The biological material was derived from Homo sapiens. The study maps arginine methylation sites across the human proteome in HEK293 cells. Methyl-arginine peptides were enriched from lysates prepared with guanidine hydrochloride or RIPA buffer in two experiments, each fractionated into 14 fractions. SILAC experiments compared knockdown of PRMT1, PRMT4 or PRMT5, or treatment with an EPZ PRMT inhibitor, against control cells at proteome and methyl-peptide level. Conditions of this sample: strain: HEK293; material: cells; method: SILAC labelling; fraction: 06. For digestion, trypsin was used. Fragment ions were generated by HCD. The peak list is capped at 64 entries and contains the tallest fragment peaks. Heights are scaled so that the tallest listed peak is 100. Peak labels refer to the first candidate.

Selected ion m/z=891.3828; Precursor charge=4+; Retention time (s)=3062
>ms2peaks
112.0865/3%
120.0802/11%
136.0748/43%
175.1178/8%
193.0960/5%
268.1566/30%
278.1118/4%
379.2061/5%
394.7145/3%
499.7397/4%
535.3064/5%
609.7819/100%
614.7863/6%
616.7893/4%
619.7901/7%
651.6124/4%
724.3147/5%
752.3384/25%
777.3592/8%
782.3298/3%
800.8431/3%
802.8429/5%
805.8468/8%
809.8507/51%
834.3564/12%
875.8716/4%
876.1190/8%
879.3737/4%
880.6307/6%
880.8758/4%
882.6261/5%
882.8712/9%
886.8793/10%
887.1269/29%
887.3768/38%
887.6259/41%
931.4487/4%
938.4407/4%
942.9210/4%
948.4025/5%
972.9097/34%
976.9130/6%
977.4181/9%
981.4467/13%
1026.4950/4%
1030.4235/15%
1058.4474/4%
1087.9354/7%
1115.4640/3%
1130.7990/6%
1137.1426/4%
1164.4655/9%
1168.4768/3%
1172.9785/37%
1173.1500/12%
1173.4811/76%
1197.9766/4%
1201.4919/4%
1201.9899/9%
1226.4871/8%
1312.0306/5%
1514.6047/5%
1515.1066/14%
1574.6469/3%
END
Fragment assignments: y1 +R at 175.1178 | y3 +FG at 379.2061 | y4 +R at 535.3064 | y4++ at 268.1566 | y9++ at 499.7397 | y11++ +GY at 609.7819 | y13++ +ND at 724.3147 | y14++ +Y at 805.8468 | y15++ +G at 834.3564 | y17++ +YN at 972.9097 | y18++ +D at 1030.4235 | y19++ +D at 1087.9354 | y21++ +GY at 1197.9766 | y22++ +G at 1226.4871 | b28++ at 1514.6047 | y7-NH3 at 777.3592 | y9-NH3 at 981.4467 | y16-NH3++ at 882.8712 | p-H2O++++ at 886.8793 | p-NH3++++ at 887.1269 | int. YN at 278.1118 | imm R-NH3 at 112.0865 | imm F at 120.0802 | imm Y at 136.0748 | p-NH3++++ M+1 at 887.3768 | p-NH3++++ M+2 at 887.6259 | b28++ M+1 at 1515.1066
Possible peptides:
  (ac)-MRRGAYGGGYGGYDDYNGYNDGYGFGSDRFGR | fairly high
Molecular formula: C155H208N46O51S | Calculated monoisotopic mass: 3561.4817 Da | Share of listed intensity explained: 57% | Backbone bonds with an ion: 13 of 31 | Source protein: Heterogeneous nuclear ribonucleoprotein H (HNRNPH1, P31943) | Observed mass: 3561.502 Da | Residues the ladder does not order: M1-Y10, G12-Y13, Y16-N17, N20-D21, G22-Y23, G24-D28, F30-G31